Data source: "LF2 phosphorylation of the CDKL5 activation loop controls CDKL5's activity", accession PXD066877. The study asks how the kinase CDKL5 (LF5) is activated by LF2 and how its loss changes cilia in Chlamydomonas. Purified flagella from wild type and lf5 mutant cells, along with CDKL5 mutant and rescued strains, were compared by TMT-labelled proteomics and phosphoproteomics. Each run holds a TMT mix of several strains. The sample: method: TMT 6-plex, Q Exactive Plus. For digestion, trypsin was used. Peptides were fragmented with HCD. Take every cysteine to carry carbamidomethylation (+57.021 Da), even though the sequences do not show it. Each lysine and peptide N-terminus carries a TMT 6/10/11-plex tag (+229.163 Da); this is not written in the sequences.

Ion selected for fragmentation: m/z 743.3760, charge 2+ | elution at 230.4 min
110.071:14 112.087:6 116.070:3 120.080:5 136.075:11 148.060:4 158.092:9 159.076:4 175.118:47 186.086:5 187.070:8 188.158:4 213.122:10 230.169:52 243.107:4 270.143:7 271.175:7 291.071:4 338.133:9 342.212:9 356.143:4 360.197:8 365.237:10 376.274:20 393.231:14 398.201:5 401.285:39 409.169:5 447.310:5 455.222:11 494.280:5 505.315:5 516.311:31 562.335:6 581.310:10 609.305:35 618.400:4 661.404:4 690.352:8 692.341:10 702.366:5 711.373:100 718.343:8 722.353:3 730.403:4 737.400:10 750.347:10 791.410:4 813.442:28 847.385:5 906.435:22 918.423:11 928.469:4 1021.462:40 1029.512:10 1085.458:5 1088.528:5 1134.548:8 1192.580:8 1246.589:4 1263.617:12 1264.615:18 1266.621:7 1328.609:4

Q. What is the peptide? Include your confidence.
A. YTDM(+15.99)VDDLIR
How sure: firm, 99%

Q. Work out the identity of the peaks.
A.
112.087 → Imm-R-NH3
136.075 → Imm-Y
158.092 → y1-NH3
175.118 → y1
230.169 → cleaved tag
271.175 → y2-NH3
365.237 → a1
393.231 → b1
401.285 → y3
494.280 → b2
516.311 → y4
581.310 → a3
609.305 → b3
692.341 → b4-CH4SO
711.373 → precursor-CH4SO 2+
730.403 → y6
791.410 → b5-CH4SO
813.442 → y7-CH4SO
906.435 → b6-CH4SO
928.469 → y8-CH4SO
1021.462 → b7-CH4SO
1029.512 → y9-CH4SO
1085.458 → b7
1134.548 → b8-CH4SO